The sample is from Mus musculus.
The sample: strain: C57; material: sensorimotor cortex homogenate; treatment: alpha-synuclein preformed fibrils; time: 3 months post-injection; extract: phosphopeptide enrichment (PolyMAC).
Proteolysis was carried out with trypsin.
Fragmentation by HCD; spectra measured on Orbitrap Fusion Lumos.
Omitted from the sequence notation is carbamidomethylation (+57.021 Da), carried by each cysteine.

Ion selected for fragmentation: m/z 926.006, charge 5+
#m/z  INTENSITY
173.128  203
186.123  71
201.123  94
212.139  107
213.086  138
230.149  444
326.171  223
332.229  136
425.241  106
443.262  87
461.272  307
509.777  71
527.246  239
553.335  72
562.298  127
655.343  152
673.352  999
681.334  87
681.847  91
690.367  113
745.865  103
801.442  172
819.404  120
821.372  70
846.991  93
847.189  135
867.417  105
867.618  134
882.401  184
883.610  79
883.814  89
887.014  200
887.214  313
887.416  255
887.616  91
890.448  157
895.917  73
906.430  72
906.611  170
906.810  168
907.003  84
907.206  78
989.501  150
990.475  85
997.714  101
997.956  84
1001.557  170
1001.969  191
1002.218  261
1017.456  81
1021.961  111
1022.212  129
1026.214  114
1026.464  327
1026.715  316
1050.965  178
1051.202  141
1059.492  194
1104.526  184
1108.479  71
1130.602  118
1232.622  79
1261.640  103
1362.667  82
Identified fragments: 173.128 is a(2), 201.123 is b(2), 326.171 is int. PDL, 332.229 is y(3), 425.241 is int. PDLV, 443.262 is y(4)-H2O, 461.272 is y(4), 527.246 is int. PDEGK, 562.298 is int. PDLVH, 655.343 is y(6)-H2O, 673.352 is y(6), 681.847 is y(12)^2, 801.442 is y(7), 1001.557 is y(9), 1130.602 is y(10), 1261.640 is y(11)
Call: VTKPDLVHQEAVDKEES(+79.97)YES(+79.97)S(+79.97)GEHESLTMESLKPDEGKK [speculative] or VTKPDLVHQEAVDKEES(+79.97)YES(+79.97)SGEHES(+79.97)LTMESLKPDEGKK [speculative] or VTKPDLVHQEAVDKEES(+79.97)YESS(+79.97)GEHES(+79.97)LTMESLKPDEGKK [speculative] or VTKPDLVHQEAVDKEESYES(+79.97)S(+79.97)GEHES(+79.97)LTMESLKPDEGKK [speculative]